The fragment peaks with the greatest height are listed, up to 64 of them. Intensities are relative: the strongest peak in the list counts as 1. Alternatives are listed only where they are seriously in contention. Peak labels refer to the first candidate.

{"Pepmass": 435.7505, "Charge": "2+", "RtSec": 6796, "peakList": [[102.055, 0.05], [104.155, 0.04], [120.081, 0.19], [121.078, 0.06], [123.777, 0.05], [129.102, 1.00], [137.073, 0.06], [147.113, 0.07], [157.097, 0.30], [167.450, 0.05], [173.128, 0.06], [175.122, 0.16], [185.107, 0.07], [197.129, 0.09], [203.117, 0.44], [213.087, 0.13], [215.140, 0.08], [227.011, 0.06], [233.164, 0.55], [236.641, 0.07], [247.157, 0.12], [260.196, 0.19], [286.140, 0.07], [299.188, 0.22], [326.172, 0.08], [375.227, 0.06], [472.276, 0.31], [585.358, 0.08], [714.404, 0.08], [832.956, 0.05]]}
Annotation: 147.113: y(1) +K, 260.196: y(2) +L, 375.227: y(3) +D, 472.276: y(4) +P, 236.641: y(4)++, 585.358: y(5) +L, 714.404: y(6) +E, 157.097: b(2) +GV, 286.140: b(3) +E, 129.102: a(2), 213.087: internal-PD, 326.172: internal-LPD, 102.055: immonium E
Proposed peptide: GVELPDLK (prob. 99%)
Mods: none
Molecular formula: C39H67N9O13
Theoretical neutral mass: 869.4858 Da
Mass error: +0.7 ppm
Backbone bonds with an ion: 6 of 7
Protein match: Rhodanese domain-containing protein (LOC112291927, A0A2K1JJ62)
Location: 425-432
Species: Physcomitrium patens
Precursor neutral mass: 869.486 Da
Order not fixed by the main ion series: G1-V2

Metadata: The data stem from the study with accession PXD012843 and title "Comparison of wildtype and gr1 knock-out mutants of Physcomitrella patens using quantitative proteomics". The sample was obtained from Physcomitrium patens. Experimental condition: material: protonema; treatment: high light; time: 1 h; mixed genotypes: wild type background (plastid roGFP2 sensor line) and gr1 knockout. Proteins were proteolysed with trypsin. For these measurements the instrument was Q Exactive and fragmentation was done by HCD.